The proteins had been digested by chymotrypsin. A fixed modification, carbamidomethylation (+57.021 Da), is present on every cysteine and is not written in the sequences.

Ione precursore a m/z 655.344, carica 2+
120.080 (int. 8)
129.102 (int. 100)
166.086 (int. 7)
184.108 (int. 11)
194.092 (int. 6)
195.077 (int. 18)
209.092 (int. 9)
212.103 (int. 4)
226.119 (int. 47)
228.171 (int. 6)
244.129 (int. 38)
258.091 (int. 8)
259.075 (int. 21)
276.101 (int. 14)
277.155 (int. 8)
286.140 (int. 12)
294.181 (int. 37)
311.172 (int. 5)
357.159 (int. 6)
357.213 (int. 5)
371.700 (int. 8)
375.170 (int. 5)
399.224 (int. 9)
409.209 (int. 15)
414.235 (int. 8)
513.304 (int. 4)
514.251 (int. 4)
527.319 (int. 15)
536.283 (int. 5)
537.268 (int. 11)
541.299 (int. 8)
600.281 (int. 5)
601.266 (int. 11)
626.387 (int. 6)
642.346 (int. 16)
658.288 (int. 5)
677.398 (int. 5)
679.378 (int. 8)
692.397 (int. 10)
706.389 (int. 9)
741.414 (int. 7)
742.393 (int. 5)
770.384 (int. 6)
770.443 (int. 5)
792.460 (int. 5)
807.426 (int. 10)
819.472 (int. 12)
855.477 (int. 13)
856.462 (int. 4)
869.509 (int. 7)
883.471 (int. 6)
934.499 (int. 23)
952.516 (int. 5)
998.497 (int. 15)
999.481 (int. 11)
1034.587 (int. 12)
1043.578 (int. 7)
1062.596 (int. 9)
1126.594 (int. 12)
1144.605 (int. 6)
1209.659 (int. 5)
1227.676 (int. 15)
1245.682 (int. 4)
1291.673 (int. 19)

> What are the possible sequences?
QM[+15.9949]VKDGLLDKF
Probability correct: 99%

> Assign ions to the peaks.
y_1 at 166.086, y_2 at 294.181, y_3 at 409.209, y_6 at 692.397, y_7 at 807.426, y_9 at 1034.587, b_2 at 276.101, b_3 at 375.170, b_10 at 1144.605, y_2-17 at 277.155, b_2-64 at 212.103, b_2-18 at 258.091, b_2-17 at 259.075, b_3-64 at 311.172, b_3-18 at 357.159, b_5-18 at 600.281, b_5-17 at 601.266, b_6-17 at 658.288, b_7-18 at 770.384, b_8-18 at 883.471, b_9-64 at 952.516, b_9-18 at 998.497, b_9-17 at 999.481, b_10-18 at 1126.594, int. DGL at 286.140, int. LDK at 357.213, int. DGLL at 399.224, int. KDGL at 414.235, imm F at 120.080

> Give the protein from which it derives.
Putative H/ACA ribonucleoprotein complex subunit 4 (dkc-1, O17919), residues 379 to 389.

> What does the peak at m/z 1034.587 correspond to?
m/z 1034.587, ion y_9, the last 9 residues (VKDGLLDKF), charge 1+.

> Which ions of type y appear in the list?
y1, y2, y3, y6, y7 and y9.